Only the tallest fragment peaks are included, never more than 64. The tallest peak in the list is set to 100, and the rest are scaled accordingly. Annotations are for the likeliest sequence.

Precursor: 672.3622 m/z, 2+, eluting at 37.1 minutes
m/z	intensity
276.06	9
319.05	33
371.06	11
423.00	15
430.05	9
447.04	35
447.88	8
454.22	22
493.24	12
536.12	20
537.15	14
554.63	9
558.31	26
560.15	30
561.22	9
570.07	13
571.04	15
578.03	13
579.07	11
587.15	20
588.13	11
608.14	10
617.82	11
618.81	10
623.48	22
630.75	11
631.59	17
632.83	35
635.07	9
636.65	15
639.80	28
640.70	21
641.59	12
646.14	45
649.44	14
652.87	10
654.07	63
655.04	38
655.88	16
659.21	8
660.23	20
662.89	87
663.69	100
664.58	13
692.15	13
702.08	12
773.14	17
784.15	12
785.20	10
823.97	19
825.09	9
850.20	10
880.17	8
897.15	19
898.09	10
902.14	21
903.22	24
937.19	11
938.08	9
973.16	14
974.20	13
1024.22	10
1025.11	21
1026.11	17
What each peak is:
319.05 → y_3
371.06 → b_4
447.04 → y_4
447.88 → y_4 isotope
560.15 → y_5
561.22 → y_5 isotope
571.04 → b_6
587.15 → y_11²⁺
659.21 → y_6
662.89 → precursor-H2O²⁺
773.14 → y_7
784.15 → b_8
880.17 → b_9-NH3
897.15 → b_9
898.09 → b_9 isotope
902.14 → y_8
973.16 → y_9
1025.11 → b_10
1026.11 → b_10 isotope
Candidates:
1. VAEAAENVLQTAK (very strong)
Mods: none
Elemental formula: C57H98N16O21
Monoisotopic mass: 1342.7092 Da
Precursor error: +0.4 ppm
Explained intensity: 32%
Cleavages seen: 8 of 12
Order not shown by the fragments: V1-A2, E3-A4, T11-K13

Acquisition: Digest: trypsin. These are CID spectra. Fragment masses are of low resolution, good to about 0.5 m/z.